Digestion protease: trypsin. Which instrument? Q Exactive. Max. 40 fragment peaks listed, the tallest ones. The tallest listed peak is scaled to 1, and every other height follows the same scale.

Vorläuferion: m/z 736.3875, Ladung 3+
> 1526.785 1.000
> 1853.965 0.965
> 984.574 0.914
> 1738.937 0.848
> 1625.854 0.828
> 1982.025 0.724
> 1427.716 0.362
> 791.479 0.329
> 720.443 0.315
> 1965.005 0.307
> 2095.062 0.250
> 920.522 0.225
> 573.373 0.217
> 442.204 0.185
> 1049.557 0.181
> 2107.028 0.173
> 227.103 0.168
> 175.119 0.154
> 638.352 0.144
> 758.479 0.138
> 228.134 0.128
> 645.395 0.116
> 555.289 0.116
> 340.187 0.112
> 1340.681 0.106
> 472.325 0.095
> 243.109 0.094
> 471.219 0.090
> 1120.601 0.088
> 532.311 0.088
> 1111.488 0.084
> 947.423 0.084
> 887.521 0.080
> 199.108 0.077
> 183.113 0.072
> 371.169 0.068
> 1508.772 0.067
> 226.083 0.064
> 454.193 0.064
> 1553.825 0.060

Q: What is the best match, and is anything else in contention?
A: NQQAIYDNYLPEILNAVTK
Confidence: firm
Other contenders: none

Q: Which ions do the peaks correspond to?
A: y5 at 532.311, y6 at 645.395, y7 at 758.479, y8 at 887.521, y9 at 984.574, b2 at 243.109, b3 at 371.169, b4 at 442.204, b5 at 555.289, b8 at 947.423, b2-NH3 at 226.083, int. LPE at 340.187, int. PEILNA at 638.352